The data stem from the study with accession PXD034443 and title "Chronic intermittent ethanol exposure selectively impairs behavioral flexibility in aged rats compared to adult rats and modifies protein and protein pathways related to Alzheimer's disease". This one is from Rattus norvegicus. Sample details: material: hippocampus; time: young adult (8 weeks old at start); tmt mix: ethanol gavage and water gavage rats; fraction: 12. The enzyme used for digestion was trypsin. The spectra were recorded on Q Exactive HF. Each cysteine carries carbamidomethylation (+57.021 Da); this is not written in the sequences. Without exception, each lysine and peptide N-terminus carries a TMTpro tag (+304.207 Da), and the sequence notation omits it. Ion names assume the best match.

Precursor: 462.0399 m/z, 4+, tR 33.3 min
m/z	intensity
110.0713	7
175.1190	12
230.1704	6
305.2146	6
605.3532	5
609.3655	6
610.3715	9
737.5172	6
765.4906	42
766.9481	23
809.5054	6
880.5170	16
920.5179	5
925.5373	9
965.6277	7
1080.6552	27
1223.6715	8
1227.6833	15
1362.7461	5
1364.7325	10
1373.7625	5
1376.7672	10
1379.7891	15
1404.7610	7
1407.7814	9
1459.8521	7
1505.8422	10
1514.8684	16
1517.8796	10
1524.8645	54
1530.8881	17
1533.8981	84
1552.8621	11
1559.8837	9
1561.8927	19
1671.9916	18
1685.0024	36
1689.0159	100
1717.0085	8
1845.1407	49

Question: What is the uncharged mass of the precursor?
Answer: Take the m/z, subtract 1.00728, multiply what remains by 4, and you get 1844.130 Da.

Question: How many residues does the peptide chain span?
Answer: Peptide length = 8 residues.

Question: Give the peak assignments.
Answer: [(175.1190, "y1"), (765.4906, "y4"), (880.5170, "y5"), (737.5172, "b1"), (965.6277, "b3"), (1080.6552, "b4"), (1845.1407, "parent"), (305.2146, "intact tag")]

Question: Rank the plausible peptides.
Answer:
- KLDDASKR (0.99)